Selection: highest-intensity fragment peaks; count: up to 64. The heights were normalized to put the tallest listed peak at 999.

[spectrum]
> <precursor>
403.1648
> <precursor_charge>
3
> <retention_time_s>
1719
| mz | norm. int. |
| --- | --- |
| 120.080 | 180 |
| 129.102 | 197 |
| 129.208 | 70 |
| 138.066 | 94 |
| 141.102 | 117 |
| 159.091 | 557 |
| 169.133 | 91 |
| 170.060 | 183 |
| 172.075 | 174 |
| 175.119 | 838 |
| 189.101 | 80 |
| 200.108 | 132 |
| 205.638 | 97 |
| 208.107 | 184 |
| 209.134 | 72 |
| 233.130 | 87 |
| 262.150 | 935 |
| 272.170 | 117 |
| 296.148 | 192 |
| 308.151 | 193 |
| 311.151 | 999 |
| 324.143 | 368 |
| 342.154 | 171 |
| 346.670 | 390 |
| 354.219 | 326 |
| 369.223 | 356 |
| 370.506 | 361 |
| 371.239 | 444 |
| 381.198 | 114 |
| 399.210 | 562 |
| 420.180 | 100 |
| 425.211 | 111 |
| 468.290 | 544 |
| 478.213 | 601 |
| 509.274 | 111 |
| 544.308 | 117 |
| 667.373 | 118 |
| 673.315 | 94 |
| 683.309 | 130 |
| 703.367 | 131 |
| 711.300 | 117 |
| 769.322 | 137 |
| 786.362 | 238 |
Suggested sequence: HWNGS(+79.97)FHSR, probability 99%
Modified residues: phosphorylation on S5; Molecular formula: C50H67N18O16P; Share of listed intensity explained: 43%; Bond coverage: 4 of 8; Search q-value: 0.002; From protein: Vasculin-like protein 1 (GPBP1L1, Q9HC44); Protein's organism: Homo sapiens; Precursor neutral mass: 1206.473 Da
Peak identities: 120.080 is immonium F | 159.091 is immonium W | 175.119 is y1 | 200.108 is y3^2 | 262.150 is y2 | 296.148 is a2 | 308.151 is y5-98^2 | 324.143 is b2 | 370.506 is precursor-98^3 | 381.198 is y3-18 | 399.210 is y3 | 420.180 is b3-18 | 711.300 is b6-98 | 786.362 is y7-98

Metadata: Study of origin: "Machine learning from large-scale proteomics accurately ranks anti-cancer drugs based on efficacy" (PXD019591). Sample organism: Homo sapiens. Digested with trypsin. Source instrument: Q Exactive Plus.